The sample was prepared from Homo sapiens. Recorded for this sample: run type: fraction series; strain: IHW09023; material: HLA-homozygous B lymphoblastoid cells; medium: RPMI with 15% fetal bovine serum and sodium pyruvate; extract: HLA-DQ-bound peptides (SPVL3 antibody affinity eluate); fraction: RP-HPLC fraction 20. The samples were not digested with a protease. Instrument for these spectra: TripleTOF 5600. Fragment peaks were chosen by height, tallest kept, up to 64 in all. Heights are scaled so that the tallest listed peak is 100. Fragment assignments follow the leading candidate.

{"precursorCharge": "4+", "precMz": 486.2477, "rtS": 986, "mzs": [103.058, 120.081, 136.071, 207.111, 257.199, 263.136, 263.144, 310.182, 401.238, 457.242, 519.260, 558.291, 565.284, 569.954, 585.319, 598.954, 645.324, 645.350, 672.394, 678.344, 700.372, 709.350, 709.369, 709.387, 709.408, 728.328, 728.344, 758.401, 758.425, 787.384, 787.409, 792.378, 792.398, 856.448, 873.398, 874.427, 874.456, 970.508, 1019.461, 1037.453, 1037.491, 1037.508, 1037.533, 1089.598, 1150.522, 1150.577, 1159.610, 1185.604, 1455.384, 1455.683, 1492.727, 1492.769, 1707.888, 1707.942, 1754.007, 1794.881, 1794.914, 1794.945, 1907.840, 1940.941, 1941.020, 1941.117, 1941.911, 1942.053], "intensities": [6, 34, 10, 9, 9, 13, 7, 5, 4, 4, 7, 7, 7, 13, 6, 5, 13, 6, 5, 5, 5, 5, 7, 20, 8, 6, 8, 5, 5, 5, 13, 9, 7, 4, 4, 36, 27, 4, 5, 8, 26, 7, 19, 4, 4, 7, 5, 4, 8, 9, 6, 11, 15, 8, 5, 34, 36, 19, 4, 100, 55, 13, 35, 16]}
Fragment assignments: 310.182 = y2+, 457.242 = y3+, 700.372 = y5+, 787.409 = y6+, 263.136 = y6+++, 874.427 = y7+, 1037.491 = y8+, 519.260 = y8++, 1150.577 = y9+, 1492.727 = y12+, 1707.888 = y14+, 569.954 = y14+++, 1794.881 = y15+, 678.344 = b6+, 792.398 = b7+, 207.111 = a2+, 120.081 = F immonium
Likeliest peptide: FSSKLDNIYSSDKFYK
Match confidence: 99%
PTMs: none
Formula: C90H132N20O28
Monoisotopic mass: 1940.9520 Da
Intensity explained: 29%
Bonds covered: 11 of 15
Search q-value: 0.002
Protein match: Apolipoprotein B-100 (APOB, P04114)
Position in protein: 1766-1781
Protein's organism: Homo sapiens
Measured neutral mass: 1940.962 Da